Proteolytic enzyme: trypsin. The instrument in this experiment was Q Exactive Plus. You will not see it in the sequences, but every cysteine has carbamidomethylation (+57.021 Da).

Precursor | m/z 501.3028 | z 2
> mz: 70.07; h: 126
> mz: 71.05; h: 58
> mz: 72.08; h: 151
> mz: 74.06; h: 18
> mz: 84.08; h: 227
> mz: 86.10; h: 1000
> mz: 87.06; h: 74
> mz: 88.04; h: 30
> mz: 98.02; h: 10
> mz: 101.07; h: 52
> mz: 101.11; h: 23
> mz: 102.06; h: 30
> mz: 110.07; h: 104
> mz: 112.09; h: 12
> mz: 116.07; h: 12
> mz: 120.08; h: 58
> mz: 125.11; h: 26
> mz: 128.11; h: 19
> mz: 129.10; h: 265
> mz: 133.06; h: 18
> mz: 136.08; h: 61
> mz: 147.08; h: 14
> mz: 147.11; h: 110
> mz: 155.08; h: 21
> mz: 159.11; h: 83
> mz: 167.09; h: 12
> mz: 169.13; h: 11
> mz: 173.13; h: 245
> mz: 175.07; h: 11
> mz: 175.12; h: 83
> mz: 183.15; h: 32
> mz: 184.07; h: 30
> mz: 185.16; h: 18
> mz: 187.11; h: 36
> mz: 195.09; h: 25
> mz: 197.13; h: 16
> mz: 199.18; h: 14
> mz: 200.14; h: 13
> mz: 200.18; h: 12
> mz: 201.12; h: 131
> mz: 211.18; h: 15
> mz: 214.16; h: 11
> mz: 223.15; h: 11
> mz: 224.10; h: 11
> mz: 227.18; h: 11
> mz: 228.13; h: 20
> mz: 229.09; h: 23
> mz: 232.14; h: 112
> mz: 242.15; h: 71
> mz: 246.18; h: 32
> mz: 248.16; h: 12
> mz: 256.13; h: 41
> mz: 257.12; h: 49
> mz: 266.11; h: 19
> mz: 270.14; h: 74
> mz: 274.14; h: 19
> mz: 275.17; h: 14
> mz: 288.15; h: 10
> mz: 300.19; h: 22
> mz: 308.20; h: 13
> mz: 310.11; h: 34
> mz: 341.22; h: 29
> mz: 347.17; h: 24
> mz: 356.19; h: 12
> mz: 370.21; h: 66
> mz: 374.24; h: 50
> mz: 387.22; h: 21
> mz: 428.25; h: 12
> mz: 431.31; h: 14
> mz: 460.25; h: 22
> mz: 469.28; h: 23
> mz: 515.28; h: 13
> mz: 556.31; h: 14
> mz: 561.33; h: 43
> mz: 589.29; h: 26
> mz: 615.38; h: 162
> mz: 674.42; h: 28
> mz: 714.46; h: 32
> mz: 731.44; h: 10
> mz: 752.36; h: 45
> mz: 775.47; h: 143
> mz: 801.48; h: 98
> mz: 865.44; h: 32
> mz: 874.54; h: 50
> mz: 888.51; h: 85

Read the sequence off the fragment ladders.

Neutral precursor mass: 1000.591 Da, from m/z 501.3028 at charge 2+.

y ions: C-terminus first, starting mass water plus a proton (19.018):
y1 147.11: +128.09 = K
y2 246.18: +99.07 = V
y3 374.24: +128.06 = Q
y5 615.38: +241.14 = a gap consistent with L/I + Q
y6 714.46: +99.08 = V
y7 801.48: +87.02 = S
y8 888.51: +87.03 = S
Last y ion to whole peptide (MH+): 113.09 = L/I

b ions read from the N-terminal end; the starting point is a proton (1.007):
b2 201.12: +200.11 = a gap consistent with L/I + S, or T + V
b3 288.15: +87.03 = S
b4 387.22: +99.07 = V

These singly charged ions give only part of the sequence: LSSV<241.14>QVK. Mass does not tell L from I, so L stands for either.

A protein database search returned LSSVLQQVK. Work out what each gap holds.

- LQ: calculated 241.143, observed 241.14
The peptide's calculated mass is 1000.592 Da.

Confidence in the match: 99%
Ions assigned: 72.08 = V immonium, 84.08 = K-NH3 immonium, 86.10 = L/I immonium, 101.07 = Q immonium, 101.11 = K immonium, 129.10 = y1-H2O, 147.08 = internal SS-CO, 147.11 = y1, 159.11 = internal SV-CO, 173.13 = a2, 175.07 = internal SS, 187.11 = internal SV, 200.14 = internal QV-CO, 201.12 = b2, 214.16 = internal LQ-CO, 228.13 = internal QV, 242.15 = internal LQ, 246.18 = y2, 256.13 = internal SSV-H2O, 257.12 = internal QQ, 270.14 = b3-H2O, 274.14 = internal SSV, 288.15 = b3, 300.19 = internal SVL, 308.20 = y5^2, 341.22 = internal VLQ, 356.19 = internal QQV, 370.21 = internal LQQ, 374.24 = y3, 387.22 = b4, 428.25 = internal SVLQ, 469.28 = internal VLQQ, 615.38 = y5, 714.46 = y6, 801.48 = y7, 888.51 = y8
Probable second peptide in the scan: KVTLSVLSR/2 at m/z 501.82, with 175.12 = y1, 561.33 = y5, 674.42 = y6, 775.47 = y7, 874.54 = y8